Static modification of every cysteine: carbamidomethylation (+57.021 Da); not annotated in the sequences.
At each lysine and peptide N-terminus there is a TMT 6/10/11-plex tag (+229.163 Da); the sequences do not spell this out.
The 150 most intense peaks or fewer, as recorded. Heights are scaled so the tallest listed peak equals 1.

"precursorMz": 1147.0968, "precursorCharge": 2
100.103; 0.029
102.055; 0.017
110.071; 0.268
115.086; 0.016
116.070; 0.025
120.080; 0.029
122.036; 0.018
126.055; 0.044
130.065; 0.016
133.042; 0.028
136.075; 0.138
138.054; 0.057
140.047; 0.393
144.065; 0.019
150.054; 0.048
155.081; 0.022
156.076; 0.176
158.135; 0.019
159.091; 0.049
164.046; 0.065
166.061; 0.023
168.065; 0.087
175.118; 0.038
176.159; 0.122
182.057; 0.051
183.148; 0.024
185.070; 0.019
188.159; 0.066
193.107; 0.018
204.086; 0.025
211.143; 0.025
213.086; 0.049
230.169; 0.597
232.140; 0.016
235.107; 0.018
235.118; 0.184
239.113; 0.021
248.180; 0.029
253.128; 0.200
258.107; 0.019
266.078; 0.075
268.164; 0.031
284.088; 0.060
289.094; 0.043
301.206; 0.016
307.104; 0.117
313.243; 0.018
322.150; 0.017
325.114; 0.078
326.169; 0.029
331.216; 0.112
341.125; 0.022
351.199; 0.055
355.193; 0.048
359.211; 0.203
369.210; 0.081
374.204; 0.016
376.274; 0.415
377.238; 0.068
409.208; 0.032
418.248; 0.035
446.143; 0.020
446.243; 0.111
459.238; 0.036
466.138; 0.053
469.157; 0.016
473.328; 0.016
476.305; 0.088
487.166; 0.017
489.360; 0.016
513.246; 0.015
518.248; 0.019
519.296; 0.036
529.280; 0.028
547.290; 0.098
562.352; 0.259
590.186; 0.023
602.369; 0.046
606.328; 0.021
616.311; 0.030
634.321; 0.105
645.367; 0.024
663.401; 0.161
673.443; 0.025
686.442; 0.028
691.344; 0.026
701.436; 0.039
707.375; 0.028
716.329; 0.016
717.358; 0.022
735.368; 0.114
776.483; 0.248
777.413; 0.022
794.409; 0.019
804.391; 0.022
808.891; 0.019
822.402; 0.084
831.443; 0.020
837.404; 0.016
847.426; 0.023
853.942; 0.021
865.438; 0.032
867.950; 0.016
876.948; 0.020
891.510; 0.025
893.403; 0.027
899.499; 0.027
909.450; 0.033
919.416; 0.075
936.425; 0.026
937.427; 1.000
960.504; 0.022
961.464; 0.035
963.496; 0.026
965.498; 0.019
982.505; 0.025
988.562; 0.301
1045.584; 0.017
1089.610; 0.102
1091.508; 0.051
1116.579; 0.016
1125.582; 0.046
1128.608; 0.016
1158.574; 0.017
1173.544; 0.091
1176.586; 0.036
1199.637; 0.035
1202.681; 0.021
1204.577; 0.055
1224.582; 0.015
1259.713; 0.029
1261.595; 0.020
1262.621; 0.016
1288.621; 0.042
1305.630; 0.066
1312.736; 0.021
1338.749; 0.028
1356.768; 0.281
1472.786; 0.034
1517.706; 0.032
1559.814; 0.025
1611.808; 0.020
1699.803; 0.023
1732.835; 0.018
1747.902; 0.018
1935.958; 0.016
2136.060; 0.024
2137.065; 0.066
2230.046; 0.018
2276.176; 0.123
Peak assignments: 937.43: b7, 230.17: whole tag, 376.27: y1, 988.56: y6, 1356.77: y10, 562.35: y2, 776.48: y4, 359.21: b1, 663.40: y3, 735.37: b5, 331.22: a1, 446.24: b2, 634.32: b4, 1089.61: y7, 547.29: b3, 822.40: b6, 369.21: int PGLT, 919.42: b7-H2O, 1305.63: b11, 1204.58: b10, 1091.51: b9, 159.09: imm. W, 213.09: int DP, 519.30: a3, 1176.59: a10, 418.25: a2, 865.44: y14-NH3(2+), 1517.71: b13, 268.16: int PGL, 616.31: b4-H2O, 1259.71: y9, 326.17: int PDL, 1338.75: y10-H2O, 707.38: a5, 529.28: b3-H2O, 891.51: y5, 155.08: int PG, 804.39: b6-H2O, 717.36: b5-H2O, 606.33: a4, 794.41: a6, 102.06: imm. E
Candidate peptides: {"ESTSTSDPGLTPDLTWK": "99%"}
Elemental formula: C95[13C]8H163N21[15N]2O35; Calculated mass: 2292.1891 Da; Explained intensity: 52%; Backbone bonds with an ion: 16 of 16; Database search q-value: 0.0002; Organism: Nematostella vectensis; Residues the ladder does not order: none

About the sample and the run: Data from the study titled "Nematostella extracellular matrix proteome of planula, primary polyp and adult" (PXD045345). The sample was taken from Nematostella vectensis. The sample: material: decellularized mesoglea (extracellular matrix). Protease for the digest: trypsin. MS/MS acquired on Q Exactive.